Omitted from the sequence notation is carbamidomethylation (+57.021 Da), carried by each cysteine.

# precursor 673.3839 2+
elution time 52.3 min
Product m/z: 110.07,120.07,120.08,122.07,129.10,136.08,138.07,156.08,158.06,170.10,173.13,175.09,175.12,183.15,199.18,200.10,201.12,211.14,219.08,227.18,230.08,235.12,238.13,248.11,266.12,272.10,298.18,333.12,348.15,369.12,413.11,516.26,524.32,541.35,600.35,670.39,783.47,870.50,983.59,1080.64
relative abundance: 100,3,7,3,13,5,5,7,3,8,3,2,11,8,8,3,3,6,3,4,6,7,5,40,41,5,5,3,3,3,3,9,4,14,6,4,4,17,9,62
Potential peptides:
  GAHPLSIEPIGVR [0.99]
Elemental formula: C60H100N18O17 | Error: +1.4 ppm | Bond coverage: 7 of 12 | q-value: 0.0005 | Protein match: Ceruloplasmin (CP, F6PQ46) | Protein positions: 468-480 | Residues whose order the peaks leave open: G1-H3, P9-V12
Peak identities: 175.12 = y1 | 541.35 = y5 | 670.39 = y6 | 783.47 = y7 | 870.50 = y8 | 983.59 = y9 | 1080.64 = y10 | 266.12 = b3 | 524.32 = y5-NH3 | 600.35 = y11-H2O 2+ | 248.11 = b3-H2O | 238.13 = a3 | 173.13 = int. LS-CO | 183.15 = int. PL-CO | 201.12 = int. LS | 211.14 = int. PL | 235.12 = int. HP | 298.18 = int. PLS | 110.07 = immonium H

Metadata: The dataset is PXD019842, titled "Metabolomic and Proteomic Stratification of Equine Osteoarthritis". The analysed material came from Equus caballus. The sample: material: synovial fluid; extract: ProteoMiner depleted. The digestion used trypsin. Acquisition instrument: Q Exactive.